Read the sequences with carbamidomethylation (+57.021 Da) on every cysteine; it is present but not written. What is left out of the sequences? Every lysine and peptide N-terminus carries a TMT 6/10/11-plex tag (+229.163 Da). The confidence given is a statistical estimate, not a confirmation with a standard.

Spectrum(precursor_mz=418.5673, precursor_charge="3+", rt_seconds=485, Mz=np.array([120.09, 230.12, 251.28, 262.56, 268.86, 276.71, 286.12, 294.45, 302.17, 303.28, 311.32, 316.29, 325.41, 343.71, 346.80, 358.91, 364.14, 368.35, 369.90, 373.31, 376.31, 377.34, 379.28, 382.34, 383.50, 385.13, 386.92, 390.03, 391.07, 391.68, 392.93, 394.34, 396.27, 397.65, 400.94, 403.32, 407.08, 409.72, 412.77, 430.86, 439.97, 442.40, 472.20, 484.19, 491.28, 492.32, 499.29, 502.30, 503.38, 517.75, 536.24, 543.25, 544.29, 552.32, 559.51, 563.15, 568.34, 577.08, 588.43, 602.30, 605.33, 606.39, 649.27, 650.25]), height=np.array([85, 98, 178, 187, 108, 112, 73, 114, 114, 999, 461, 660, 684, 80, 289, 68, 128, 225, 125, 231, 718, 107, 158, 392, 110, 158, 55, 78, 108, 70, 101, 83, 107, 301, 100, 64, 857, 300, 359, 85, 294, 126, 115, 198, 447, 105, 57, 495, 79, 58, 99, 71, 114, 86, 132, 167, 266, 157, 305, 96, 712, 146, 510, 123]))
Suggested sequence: GQSFNDK
Assignment confidence: high, 99%
Matched intensity: 50% | Cleavages seen: 4 of 6 | Protein: Isoform 2 of Disks large homolog 1 (DLG1, Q12959-2) | Neutral mass: 1252.680 Da | Residues whose order the peaks leave open: G1-S3
Labelled peaks: 120.09 F immonium, 303.28 y3++, 316.29 b4-H2O++, 325.41 b4++, 376.31 y1+, 377.34 y1+ isotope, 382.34 b5++, 412.77 prec-H2O+++, 430.86 b6-H2O++, 439.97 b6++, 484.19 y6++ or b3-H2O+, 491.28 y2+, 492.32 y2+ isotope, 502.30 b3+, 503.38 b3+ isotope, 605.33 y3+, 606.39 y3+ isotope, 649.27 b4+, 650.25 b4+ isotope

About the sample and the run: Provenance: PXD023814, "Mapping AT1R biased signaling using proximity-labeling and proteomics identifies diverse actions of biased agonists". Organism of origin: Homo sapiens. Sample conditions: material: cells (streptavidin-enriched proximity-labeled proteins); genotype: doxycycline-inducible AT1R-APEX overexpression; extract: biotin-streptavidin enrichment; method: TMT multiplexed labeling, Orbitrap. Digestion was done with trypsin. Peptide fragmentation: CID. MS2 resolution: low (0.5 m/z tolerance).